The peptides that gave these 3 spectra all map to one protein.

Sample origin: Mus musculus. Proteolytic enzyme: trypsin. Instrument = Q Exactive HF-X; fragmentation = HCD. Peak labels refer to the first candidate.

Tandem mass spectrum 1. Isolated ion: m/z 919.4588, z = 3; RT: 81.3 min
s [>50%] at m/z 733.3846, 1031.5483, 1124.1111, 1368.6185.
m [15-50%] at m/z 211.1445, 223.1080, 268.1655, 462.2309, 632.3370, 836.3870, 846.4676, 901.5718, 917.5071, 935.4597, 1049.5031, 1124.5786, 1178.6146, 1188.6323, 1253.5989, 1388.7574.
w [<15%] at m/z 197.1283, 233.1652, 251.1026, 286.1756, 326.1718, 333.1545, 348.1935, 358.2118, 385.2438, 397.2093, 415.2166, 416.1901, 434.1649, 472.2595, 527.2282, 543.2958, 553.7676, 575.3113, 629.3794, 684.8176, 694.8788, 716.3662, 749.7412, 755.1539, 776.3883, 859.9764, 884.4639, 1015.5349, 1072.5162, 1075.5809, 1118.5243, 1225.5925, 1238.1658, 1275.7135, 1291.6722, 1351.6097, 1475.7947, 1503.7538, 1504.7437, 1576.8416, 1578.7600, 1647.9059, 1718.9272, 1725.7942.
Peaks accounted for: 211.14 int. PL; 223.11 a2; 251.10 b2; 268.17 int. AIT-H2O; 286.18 int. AIT; 326.17 int. DPL; 333.15 int. FNA; 348.19 y4; 358.21 int. PLF; 385.24 int. ITGL; 434.16 int. NGFD; 462.23 y5; 472.26 int. PLFN; 543.30 int. PLFNA; 553.77 b10²⁺; 575.31 y6; 632.34 y7; 684.82 b12²⁺; 694.88 y14²⁺; 716.37 y8-NH3; 733.38 y8; 836.39 b7; 846.47 y9; 917.51 y10; 935.46 b8; 1031.55 y11; 1049.50 b9; 1178.61 y12; 1225.59 a11; 1253.60 b11; 1351.61 b12-NH3; 1368.62 b12; 1388.76 y14; 1578.76 b14
Possible sequences:
  SYAQRTEVNGFDPLFNAITGLNGSGK, 0.99

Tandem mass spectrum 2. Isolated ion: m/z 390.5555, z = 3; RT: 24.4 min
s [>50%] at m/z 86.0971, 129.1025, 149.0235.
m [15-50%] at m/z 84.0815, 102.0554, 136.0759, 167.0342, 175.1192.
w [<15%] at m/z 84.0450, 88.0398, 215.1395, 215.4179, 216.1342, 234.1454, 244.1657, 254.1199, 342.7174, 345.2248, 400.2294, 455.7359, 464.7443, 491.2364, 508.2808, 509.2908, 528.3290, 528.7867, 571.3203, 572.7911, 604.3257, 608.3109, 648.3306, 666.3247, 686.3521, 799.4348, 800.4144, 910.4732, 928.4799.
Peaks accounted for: 84.05 imm. E-H2O; 84.08 imm. K-NH3; 86.10 imm. L/I; 88.04 imm. D; 102.06 imm. E; 129.10 y1-H2O; 216.13 y2-H2O; 234.15 y2; 455.74 y8-H2O²⁺; 464.74 y8²⁺; 528.79 y9²⁺; 571.32 y5; 686.35 y6; 799.43 y7; 910.47 y8-H2O; 928.48 y8
Possible sequences:
  IKELDHSISK, 0.99

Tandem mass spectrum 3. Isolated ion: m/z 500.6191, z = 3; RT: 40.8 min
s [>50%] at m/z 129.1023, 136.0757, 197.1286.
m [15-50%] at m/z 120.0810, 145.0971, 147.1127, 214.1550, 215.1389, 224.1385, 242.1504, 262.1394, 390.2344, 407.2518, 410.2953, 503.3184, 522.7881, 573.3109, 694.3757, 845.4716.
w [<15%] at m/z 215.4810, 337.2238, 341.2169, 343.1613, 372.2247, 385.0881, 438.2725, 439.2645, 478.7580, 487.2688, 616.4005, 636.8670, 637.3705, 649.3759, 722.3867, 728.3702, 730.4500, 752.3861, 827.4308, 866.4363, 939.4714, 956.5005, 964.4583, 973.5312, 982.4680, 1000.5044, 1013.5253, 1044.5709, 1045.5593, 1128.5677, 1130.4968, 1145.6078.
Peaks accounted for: 129.10 y1-H2O; 147.11 y1; 197.13 int. IT-H2O; 214.16 a2; 215.14 int. IT; 224.14 b2-H2O; 242.15 b2; 262.14 y2; 337.22 b3-H2O; 341.22 int. NII; 343.16 int. DNI; 372.22 y3-H2O; 390.23 y3; 438.27 b4-H2O; 478.76 y8-NH3²⁺; 487.27 y8²⁺; 503.32 y4; 522.79 y9²⁺; 573.31 y10²⁺; 616.40 y5; 637.37 b6-H2O; 730.45 y6; 752.39 b7-H2O; 845.47 y7; 866.44 b8-H2O; 956.50 y8-NH3; 973.53 y8; 1044.57 y9; 1145.61 y10
Possible sequences:
  QIITAQDNIIKDK, 0.99

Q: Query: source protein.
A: Structural maintenance of chromosomes protein 2 (Smc2, Q8CG48).

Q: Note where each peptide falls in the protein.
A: SYAQRTEVNGFDPLFNAITGLNGSGK (13-38), QIITAQDNIIKDK (880-892), IKELDHSISK (910-919).

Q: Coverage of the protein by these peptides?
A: 4% of the protein: 49 of 1191 residues.